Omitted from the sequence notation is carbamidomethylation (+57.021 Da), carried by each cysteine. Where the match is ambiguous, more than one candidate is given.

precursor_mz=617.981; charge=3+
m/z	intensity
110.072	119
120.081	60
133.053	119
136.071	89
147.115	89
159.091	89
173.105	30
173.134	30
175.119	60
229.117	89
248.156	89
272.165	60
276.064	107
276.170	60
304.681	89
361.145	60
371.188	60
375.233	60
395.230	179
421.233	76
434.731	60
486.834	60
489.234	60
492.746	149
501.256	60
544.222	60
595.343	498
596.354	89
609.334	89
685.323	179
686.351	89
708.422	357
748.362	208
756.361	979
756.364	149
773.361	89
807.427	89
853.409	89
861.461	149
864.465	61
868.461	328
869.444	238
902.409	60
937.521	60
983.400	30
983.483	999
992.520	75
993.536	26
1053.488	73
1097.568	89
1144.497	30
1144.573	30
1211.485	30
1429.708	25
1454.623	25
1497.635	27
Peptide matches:
- ANRVDEAIDCISLFTK	0.99
Modifications: only the fixed ones
Share of listed intensity explained: 50%
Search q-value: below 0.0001
Observed mass: 1850.921 Da
Order not shown by the fragments: A1-E6, S12-L13
Peaks accounted for: {"imm(F)": 120.081, "y1": 147.115, "internal ID": 229.117, "y2": 248.156, "internal DC": 276.064, "y3": 395.230, "y7^2": 434.731, "b9^2": 492.746, "y5": 595.343, "b6": 685.323, "y6": 708.422, "b7": 756.364, "b15^2": 853.409, "y7": 868.461, "b8": 869.444, "y8": 983.483, "b10": 1144.497}

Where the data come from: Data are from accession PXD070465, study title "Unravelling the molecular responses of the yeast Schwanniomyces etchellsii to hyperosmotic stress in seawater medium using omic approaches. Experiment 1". Cells lysed, protein cleaned on 1D SDS-PAGE gel, trypsin digestion; nanoLC C18, 45 min gradient, TripleTOF 6600plus in SWATH mode, spectral library from gel slices. Recorded for this sample: organism: Schwanniomyces etchellsii; strain: CECT 11406; material: yeast cells. Protein cleavage by trypsin. Acquisition instrument: TripleTOF 6600+.